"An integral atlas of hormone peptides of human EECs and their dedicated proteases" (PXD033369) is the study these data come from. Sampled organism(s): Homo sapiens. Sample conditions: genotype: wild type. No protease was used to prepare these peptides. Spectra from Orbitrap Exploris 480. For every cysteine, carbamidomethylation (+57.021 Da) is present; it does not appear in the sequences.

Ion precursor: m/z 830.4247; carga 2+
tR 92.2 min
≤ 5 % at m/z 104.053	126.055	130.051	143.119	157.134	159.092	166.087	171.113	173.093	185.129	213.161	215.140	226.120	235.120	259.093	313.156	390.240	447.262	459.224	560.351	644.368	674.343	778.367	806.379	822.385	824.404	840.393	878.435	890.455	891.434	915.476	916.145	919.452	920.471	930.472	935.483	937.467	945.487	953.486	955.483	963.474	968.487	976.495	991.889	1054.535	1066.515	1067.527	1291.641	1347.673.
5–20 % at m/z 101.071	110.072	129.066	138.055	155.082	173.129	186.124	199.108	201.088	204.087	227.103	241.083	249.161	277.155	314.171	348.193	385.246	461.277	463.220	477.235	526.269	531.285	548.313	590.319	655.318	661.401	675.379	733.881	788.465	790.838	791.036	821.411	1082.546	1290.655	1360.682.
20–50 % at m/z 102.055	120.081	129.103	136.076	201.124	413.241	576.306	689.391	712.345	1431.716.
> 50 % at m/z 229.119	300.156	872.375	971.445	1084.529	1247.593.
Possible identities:
1) VEALYLVCGERGFF (90%)
Monoisotopic mass: 1658.8127 Da
Precursor mass error: +13.4 ppm
Intensity explained: 74%
Bonds covered: 11 of 13
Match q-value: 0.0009
Observed mass: 1658.835 Da
Order not shown by the fragments: V1-E2, E10-R11
Labelled peaks: {"y_1": 166.087, "y_2": 313.156, "y_5": 655.318, "y_6": 712.345, "y_7": 872.375, "y_8": 971.445, "y_9": 1084.529, "y_10": 1247.593, "y_11": 1360.682, "y_12": 1431.716, "b_2": 229.119, "b_3": 300.156, "b_4": 413.241, "b_5": 576.306, "b_6": 689.391, "b_7": 788.465, "b_11": 1290.655, "b_12": 1347.673, "b_12^2+": 674.343, "y_9-H2O": 1066.515, "b_8-H2O": 930.472, "a_2": 201.124, "a_4": 385.246, "a_5": 548.313, "precursor-H2O^2+": 821.411, "internal-AL-CO": 157.134, "internal-EA-CO": 173.093, "internal-AL": 185.129, "internal-EA": 201.088, "internal-LV": 213.161, "internal-LY-CO": 249.161, "internal-LY": 277.155, "internal-EAL": 314.171, "internal-ALY": 348.193, "internal-LYL": 390.240, "internal-ALYL": 461.277, "internal-EALY": 477.235, "imm. E": 102.055, "imm. F": 120.081, "imm. Y": 136.076}